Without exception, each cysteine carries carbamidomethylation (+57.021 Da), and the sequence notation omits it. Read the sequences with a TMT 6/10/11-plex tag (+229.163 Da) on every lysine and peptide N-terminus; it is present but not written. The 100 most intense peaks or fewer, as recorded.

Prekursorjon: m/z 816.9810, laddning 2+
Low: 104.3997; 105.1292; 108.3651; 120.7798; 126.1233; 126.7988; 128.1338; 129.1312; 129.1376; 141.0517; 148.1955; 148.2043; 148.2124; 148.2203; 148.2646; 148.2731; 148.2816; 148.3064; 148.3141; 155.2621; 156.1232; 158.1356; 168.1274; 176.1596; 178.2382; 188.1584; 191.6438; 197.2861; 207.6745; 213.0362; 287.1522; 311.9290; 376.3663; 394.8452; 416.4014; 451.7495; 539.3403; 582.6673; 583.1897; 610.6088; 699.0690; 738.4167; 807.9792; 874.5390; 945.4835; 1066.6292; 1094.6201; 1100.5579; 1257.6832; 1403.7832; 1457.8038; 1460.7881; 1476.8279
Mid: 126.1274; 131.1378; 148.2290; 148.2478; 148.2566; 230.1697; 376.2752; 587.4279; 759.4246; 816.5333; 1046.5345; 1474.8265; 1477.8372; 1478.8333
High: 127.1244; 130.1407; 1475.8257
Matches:
1) KTGEGYYK (prob. 0.98)
PTMs: only the fixed ones
Theoretical neutral mass: 1631.9491 Da
Error: -1.0 ppm
Share of listed intensity explained: 47%
Cleavages seen: 5 of 7
From protein: 3-hydroxyacyl-CoA dehydrogenase (HADH, A0ABI7YAW0)
Taxon: Felis catus
Precursor neutral mass: 1631.947 Da
Assignments:
130.1407 tag reporter
127.1244 tag reporter
230.1697 whole tag
131.1378 tag reporter
126.1274 tag reporter
1046.5345 y7+
759.4246 y4+
376.2752 y1+
587.4279 b1+
1094.6201 b6+
1257.6832 b7+
945.4835 y6+
807.9792 prec-H2O++
1066.6292 a6+
129.1312 tag reporter
539.3403 y2+
874.5390 b4+
129.1376 tag reporter
128.1338 tag reporter
126.1233 tag reporter

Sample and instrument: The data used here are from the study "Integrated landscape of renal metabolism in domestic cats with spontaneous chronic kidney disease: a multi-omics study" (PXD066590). The sample was sourced from Felis catus. Conditions of this sample: material: kidney medulla. Peptides were produced with trypsin as the protease. These spectra were measured on Orbitrap Fusion Lumos.